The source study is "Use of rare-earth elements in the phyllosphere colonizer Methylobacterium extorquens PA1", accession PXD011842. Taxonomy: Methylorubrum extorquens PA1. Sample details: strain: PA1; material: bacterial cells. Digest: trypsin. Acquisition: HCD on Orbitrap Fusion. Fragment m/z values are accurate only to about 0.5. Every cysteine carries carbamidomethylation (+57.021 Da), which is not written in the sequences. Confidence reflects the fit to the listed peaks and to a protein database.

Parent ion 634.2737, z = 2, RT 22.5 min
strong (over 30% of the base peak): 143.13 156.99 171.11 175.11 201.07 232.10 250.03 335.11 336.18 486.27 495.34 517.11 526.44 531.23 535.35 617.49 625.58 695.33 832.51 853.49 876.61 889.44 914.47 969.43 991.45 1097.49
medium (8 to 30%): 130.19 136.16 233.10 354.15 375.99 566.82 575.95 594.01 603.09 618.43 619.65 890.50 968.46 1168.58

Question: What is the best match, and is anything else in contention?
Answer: VAEDGTCSICR
Certainty: 99%

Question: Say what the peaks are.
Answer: 143.13 -> a2, 171.11 -> b2, 175.11 -> y1, 335.11 -> y2, 535.35 -> y4, 575.95 -> y10-18(2+), 625.58 -> p-18(2+), 695.33 -> y5, 853.49 -> y7, 968.46 -> y8, 1097.49 -> y9, 1168.58 -> y10

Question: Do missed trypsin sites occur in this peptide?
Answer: None present.

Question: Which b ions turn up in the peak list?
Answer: b2.